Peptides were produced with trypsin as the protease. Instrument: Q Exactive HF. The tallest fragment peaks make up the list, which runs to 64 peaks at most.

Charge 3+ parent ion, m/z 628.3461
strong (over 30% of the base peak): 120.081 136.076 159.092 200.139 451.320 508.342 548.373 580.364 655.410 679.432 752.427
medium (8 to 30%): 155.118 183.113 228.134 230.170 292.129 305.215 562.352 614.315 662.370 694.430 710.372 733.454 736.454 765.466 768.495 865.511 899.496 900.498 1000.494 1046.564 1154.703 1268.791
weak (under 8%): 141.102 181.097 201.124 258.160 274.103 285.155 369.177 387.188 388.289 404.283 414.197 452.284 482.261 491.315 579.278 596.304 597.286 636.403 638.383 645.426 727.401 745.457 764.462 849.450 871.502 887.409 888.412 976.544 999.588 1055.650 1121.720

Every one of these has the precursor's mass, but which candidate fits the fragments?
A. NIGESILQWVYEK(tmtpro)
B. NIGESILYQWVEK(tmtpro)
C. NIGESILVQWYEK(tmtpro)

Choose B, NIGESILYQWVEK(tmtpro).

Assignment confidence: confident, 99%
Peak labels: Y immonium = 136.076, W immonium = 159.092, internal-SI-18 = 183.113, a2 = 200.139, internal-SI = 201.124, b2 = 228.134, internal-GES = 274.103, b3 = 285.155, internal-YQ = 292.129, whole tag = 305.215, internal-IGES = 387.188, b4 = 414.197, y1 = 451.320, y2-18 = 562.352, y2 = 580.364, b6-18 = 596.304, b6-17 = 597.286, b6 = 614.315, y3 = 679.432, b7-17 = 710.372, b7 = 727.401, y4 = 865.511, y5-17 = 976.544